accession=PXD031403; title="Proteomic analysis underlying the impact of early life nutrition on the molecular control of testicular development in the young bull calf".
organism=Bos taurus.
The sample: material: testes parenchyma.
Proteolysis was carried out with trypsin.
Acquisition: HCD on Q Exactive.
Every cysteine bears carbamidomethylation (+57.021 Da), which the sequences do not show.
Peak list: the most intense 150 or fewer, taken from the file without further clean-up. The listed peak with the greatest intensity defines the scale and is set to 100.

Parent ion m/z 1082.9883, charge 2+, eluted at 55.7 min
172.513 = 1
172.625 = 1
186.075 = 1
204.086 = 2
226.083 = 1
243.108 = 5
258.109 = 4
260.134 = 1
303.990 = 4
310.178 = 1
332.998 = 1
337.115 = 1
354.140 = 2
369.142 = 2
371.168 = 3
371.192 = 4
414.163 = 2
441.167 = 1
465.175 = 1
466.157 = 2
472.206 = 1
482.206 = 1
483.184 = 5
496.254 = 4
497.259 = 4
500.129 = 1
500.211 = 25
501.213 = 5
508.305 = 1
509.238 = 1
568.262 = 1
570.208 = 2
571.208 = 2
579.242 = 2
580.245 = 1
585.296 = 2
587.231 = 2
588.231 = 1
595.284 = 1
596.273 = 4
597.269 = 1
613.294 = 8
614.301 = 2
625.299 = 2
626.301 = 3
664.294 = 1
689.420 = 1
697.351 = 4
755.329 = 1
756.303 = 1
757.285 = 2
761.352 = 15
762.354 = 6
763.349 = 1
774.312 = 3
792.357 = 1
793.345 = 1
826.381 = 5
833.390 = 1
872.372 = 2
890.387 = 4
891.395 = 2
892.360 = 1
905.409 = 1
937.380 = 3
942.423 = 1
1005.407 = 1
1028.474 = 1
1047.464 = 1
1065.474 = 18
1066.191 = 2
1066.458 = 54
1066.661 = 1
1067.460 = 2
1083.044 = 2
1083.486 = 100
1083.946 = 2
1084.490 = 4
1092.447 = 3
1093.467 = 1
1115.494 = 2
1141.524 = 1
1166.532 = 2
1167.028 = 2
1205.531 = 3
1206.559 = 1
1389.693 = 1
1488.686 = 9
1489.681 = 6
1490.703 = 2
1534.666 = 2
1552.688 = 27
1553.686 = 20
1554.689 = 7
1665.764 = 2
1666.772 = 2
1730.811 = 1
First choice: NQQEIPSYLSDEPPEGSM[+15.9949]K
How sure: secure, 99%
Formula: C91H141N23O36S
Theoretical neutral mass: 2163.9630 Da
Matched intensity: 41%
Bond coverage: 10 of 18
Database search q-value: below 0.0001
Protein: Transmembrane protein 263 (TMEM263, Q3SYV1)
Observed mass: 2163.962 Da
Ions assigned:
  1552.688 y14
  500.211 b4
  1553.686 y14 isotope
  761.352 y7
  1488.686 y14-CH4SO
  613.294 b5
  1554.689 y14 2nd isotope
  1489.681 y14-CH4SO isotope
  762.354 y7 isotope
  243.108 b2
  483.184 b4-NH3
  501.213 b4 isotope
  697.351 y7-CH4SO
  596.273 b5-NH3
  371.192 internal-QEI
  890.387 y8
  1092.447 y10
  371.168 b3
  1205.531 y11
  585.296 a5
  872.372 y8-H2O
  1666.772 y15 isotope
  1534.666 y14-H2O
  1665.764 y15
  614.301 b5 isotope
  891.395 y8 isotope
  354.140 b3-NH3
  595.284 b5-H2O
  664.294 y6
  226.083 b2-NH3
  482.206 b4-H2O
  1005.407 y9
  833.390 y15 2+
  1730.811 y16-CH4SO
  942.423 b8-H2O